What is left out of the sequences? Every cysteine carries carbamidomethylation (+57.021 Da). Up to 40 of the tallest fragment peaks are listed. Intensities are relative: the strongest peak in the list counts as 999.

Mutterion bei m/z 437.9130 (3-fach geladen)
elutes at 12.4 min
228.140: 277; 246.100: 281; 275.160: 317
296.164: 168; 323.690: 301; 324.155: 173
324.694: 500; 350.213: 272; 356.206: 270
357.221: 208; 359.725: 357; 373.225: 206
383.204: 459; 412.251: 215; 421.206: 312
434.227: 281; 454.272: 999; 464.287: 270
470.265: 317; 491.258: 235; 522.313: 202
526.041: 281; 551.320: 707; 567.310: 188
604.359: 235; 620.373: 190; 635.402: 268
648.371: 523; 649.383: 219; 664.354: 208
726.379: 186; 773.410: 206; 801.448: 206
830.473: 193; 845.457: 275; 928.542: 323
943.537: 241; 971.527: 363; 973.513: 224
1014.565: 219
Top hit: PVTRPPPPPEPK
Confidence: 0.95
Lower-ranked matches: none found
Modifications: none
Molecular formula: C61H98N16O16
Calculated monoisotopic mass: 1310.7347 Da
Backbone bonds with an ion: 6 of 11
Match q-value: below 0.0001
Order taken from the database: P1-T3, P9-K12
What each peak is:
mz,ion
275.160,y5-H2O++
324.155,internal PPE
324.694,b6++
357.221,internal VTR
373.225,b7++
421.206,internal PPPE
454.272,b4
470.265,y4
551.320,b5
567.310,y5
648.371,b6
664.354,y6
1014.565,y9

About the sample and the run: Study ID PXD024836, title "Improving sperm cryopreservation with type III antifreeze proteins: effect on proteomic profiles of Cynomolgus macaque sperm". Recorded for this sample: organism: Macaca fascicularis; material: sperm. Proteins were digested with trypsin. Source instrument: timsTOF Pro.